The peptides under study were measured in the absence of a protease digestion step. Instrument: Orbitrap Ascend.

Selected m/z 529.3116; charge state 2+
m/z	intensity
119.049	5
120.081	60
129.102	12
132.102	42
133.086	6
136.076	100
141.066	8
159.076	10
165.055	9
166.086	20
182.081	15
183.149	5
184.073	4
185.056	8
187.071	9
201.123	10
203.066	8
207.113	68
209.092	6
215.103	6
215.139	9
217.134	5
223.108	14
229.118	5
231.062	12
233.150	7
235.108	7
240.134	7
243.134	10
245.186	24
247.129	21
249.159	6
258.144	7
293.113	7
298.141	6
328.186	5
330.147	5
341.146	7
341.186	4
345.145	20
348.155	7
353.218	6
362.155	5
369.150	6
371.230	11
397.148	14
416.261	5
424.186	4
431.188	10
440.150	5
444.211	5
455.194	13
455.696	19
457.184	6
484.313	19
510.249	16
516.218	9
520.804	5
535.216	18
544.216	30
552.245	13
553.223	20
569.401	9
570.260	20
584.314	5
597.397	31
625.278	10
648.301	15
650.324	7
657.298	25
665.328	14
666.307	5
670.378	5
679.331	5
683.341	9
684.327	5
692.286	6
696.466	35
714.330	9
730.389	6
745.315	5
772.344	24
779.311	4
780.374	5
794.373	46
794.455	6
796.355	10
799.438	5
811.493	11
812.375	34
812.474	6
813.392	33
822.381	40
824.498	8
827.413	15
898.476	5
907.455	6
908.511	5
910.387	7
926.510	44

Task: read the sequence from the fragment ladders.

The neutral mass of the precursor (m/z 529.3116, 2+) is 1056.609 Da.

In the y series, reading runs from the C-terminus and begins at water plus a proton (19.018):
y1 132.102: +113.084 = L/I
y2 247.129: +115.027 = D
y3 362.155: +115.026 = D
Step from the final y ion to the whole peptide (MH+): 695.46 = a gap, left open

The b series is read from the N-terminus and starts from a proton (1.007):
b2 258.144: +257.137 = a gap that may be E + K, or R + T (this step gives no order)
b3 371.230: +113.086 = L/I
b4 484.313: +113.083 = L/I
b5 597.397: +113.084 = L/I
b6 696.466: +99.069 = V
b7 811.493: +115.027 = D
Delta (MH+ - H2O - last b): 228.11 = a gap that may be D + L/I, or E + V, or M + P (this step gives no order)

Together the steps give <gap 257.137>LLLVDDL, with each open stretch written as its mass. Read L as L or I.

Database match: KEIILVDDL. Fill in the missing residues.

257.137: KE, 257.138 by calculation
Total: 1056.607 Da calculated, 1056.609 Da from the precursor.

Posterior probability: 0.99
Ions assigned: y1 (132.102), y2-H2O (229.118), b2-H2O (240.134), y2 (247.129), b2 (258.144), b3-H2O (353.218), y3 (362.155), b3 (371.230), b4 (484.313), a5 (569.401), b5 (597.397), b6 (696.466), b7 (811.493), b8-H2O (908.511)